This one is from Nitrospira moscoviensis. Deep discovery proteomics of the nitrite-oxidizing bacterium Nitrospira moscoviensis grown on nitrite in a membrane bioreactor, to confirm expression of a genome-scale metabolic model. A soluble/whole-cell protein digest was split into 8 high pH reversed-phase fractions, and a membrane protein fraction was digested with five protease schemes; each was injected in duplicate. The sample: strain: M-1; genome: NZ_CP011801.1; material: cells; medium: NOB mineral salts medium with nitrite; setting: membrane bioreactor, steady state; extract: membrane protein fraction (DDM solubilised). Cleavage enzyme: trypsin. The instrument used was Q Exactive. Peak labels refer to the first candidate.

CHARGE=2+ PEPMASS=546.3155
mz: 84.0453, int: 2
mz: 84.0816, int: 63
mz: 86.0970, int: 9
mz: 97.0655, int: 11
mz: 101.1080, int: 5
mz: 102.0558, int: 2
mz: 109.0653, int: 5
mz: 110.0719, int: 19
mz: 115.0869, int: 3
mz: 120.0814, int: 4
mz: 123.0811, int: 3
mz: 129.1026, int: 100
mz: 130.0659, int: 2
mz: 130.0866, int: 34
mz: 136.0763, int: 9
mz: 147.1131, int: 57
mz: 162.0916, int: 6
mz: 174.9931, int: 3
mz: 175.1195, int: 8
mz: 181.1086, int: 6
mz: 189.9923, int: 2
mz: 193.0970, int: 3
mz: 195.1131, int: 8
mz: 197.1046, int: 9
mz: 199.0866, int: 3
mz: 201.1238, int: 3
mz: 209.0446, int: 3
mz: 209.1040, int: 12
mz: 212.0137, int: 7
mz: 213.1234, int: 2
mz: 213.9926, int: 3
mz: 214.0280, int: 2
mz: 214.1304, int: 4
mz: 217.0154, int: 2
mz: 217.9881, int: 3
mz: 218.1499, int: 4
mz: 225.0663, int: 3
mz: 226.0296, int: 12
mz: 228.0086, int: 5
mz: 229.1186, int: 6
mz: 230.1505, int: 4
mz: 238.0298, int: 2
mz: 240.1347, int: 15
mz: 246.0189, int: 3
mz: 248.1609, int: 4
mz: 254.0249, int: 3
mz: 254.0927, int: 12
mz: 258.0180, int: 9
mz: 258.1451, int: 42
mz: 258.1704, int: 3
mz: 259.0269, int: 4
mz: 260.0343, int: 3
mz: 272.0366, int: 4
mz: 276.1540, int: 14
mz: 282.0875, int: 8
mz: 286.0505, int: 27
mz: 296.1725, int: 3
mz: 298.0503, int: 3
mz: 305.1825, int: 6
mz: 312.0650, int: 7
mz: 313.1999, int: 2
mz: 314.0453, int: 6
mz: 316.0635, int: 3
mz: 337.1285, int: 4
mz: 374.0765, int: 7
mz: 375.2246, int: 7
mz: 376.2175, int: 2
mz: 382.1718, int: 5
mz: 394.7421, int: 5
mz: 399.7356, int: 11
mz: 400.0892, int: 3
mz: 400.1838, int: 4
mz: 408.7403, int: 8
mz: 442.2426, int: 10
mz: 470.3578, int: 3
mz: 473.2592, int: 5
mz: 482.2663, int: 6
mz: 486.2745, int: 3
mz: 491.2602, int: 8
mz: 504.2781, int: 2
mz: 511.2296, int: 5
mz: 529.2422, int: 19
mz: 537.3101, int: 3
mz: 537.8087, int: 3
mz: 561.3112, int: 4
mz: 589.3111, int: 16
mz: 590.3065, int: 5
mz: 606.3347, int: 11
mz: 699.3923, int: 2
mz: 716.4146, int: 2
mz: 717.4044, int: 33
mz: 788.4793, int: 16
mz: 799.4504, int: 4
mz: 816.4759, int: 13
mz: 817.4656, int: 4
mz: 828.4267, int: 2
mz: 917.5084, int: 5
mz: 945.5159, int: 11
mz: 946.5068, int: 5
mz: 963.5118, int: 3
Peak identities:
y1+: 147.1131
y2+: 276.1540
y3+: 375.2246
b2+: 214.1304
b3+: 313.1999
b4+: 442.2426
b5+: 589.3111
b6+: 717.4044
b7+: 816.4759
b7++: 408.7403
b8+: 945.5159
b8++: 473.2592
y1-H2O+: 129.1026
y1-NH3+: 130.0866
y2-H2O+: 258.1451
b2-NH3+: 197.1046
b3-NH3+: 296.1725
b6-H2O+: 699.3923
b7-NH3+: 799.4504
b7-H2O++: 399.7356
a5+: 561.3112
a7+: 788.4793
prec-H2O++: 537.3101
immonium E-H2O: 84.0453
immonium K-NH3: 84.0816
immonium K: 101.1080
immonium E: 102.0558
immonium F: 120.0814
prec-H2O++ isotope: 537.8087
Sequences that fit:
  GRVEFKVEK, 99%
Modified residues: none
Chemical formula: C49H82N14O14
Calculated monoisotopic mass: 1090.6135 Da
Cleavages seen: 7 of 8
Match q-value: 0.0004
Protein match: Large ribosomal subunit protein uL1 (rplA, A0A0K2G9K8)
Protein positions: 155-163
Organism: Nitrospira moscoviensis
Measured neutral mass: 1090.616 Da
Stretches of unproven order: G1-R2